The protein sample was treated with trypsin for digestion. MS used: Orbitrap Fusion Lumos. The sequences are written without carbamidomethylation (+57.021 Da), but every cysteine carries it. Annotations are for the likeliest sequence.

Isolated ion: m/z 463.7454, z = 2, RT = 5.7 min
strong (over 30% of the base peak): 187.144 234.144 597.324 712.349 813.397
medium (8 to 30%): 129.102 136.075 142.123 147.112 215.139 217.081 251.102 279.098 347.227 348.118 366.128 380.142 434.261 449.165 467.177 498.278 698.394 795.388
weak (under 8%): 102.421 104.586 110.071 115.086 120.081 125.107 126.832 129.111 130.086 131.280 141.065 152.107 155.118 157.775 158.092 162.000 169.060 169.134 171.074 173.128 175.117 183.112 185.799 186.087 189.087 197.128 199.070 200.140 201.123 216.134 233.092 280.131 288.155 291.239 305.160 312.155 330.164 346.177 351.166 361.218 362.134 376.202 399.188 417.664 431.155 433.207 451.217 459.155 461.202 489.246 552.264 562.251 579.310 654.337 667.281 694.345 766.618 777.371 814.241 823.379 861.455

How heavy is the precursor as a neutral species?
Using (m/z − 1.00728) × 2, the mass is 925.476 Da.

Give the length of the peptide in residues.
It has 8 residues.

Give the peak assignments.
147.112 [y1+ +K], 234.144 [y2+ +S], 347.227 [y3+ +I], 434.261 [y4+ +S], 597.324 [y5+ +Y], 712.349 [y6+ +D], 813.397 [y7+ +T], 215.139 [b2+ +IT], 330.164 [b3+ +D], 129.102 [y1-H2O+], 130.086 [y1-NH3+], 216.134 [y2-H2O+], 579.310 [y5-H2O+], 694.345 [y6-H2O+], 795.388 [y7-H2O+], 197.128 [b2-H2O+], 312.155 [b3-H2O+], 562.251 [b5-H2O+], 187.144 [a2+], 173.128 [internal SI-CO], 183.112 [internal SI-H2O], 189.087 [internal TD-CO], 199.070 [internal TD-H2O], 201.123 [internal SI], 217.081 [internal TD], 233.092 [internal YS-H2O], 251.102 [internal YS], 279.098 [internal DY], 288.155 [internal SIS], 348.118 [internal DYS-H2O], 362.134 [internal TDY-H2O], 366.128 [internal DYS], 380.142 [internal TDY], 451.217 [internal YSIS], 467.177 [internal TDYS], 136.075 [imm(Y)]

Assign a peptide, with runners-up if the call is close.
* ITDYSISK 99%

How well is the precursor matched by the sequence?
Theoretical m/z = 463.7451, thus error = +0.6 ppm.

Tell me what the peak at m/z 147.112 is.
It is y1+ at m/z 147.112: the last residue (K), charge 1+.

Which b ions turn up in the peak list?
b2 and b3.

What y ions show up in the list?
y1, y2, y3, y4, y5, y6 and y7.